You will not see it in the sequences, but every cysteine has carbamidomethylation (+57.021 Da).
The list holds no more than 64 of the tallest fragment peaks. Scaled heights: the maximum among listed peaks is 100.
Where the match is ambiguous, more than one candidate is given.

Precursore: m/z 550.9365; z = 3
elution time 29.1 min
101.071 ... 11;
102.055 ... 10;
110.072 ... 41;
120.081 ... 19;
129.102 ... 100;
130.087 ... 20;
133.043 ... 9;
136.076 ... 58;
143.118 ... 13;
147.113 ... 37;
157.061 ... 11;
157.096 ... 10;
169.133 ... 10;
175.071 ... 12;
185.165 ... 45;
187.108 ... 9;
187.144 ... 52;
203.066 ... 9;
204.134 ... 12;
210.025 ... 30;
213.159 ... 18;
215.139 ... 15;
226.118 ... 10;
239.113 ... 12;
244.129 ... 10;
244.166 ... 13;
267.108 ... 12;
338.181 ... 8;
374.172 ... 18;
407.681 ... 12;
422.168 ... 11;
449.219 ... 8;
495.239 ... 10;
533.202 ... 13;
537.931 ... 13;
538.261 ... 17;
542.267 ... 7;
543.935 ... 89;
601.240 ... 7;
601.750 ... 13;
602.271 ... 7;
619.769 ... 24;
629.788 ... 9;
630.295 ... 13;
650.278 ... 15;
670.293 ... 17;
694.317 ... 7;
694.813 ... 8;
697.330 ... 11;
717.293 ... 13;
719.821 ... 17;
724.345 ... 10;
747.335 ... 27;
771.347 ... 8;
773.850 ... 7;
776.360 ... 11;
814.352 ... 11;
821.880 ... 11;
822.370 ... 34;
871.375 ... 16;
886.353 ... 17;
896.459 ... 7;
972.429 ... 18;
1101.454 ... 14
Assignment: VLVTHETGPDEDNPK, near certain
Elemental formula: C70H111N19O27 | Calculated monoisotopic mass: 1649.7897 Da | Mass error: -1.2 ppm | Matched intensity: 39% | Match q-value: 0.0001 | Species: Homo sapiens | Neutral mass: 1649.788 Da | Stretches of unproven order: E11-N13
Matched peaks: 147.113 (y1) | 244.166 (y2) | 602.271 (y5) | 717.293 (y6) | 814.352 (y7) | 407.681 (y7(2+)) | 871.375 (y8) | 972.429 (y9) | 1101.454 (y10) | 619.769 (y11(2+)) | 670.293 (y12(2+)) | 719.821 (y13(2+)) | 776.360 (y14(2+)) | 213.159 (b2) | 129.102 (y1-H2O) | 130.087 (y1-NH3) | 185.165 (a2) | 338.181 (int. VTH) | 102.055 (E immonium) | 110.072 (H immonium)

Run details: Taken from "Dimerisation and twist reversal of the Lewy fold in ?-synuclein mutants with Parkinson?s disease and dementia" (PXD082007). The sample was obtained from Homo sapiens. Recorded for this sample: material: brain; extract: sarkosyl-insoluble fraction; method: label-free LC-MS/MS, Q Exactive Plus. Proteins were subjected to digestion with trypsin. Fragmentation = HCD.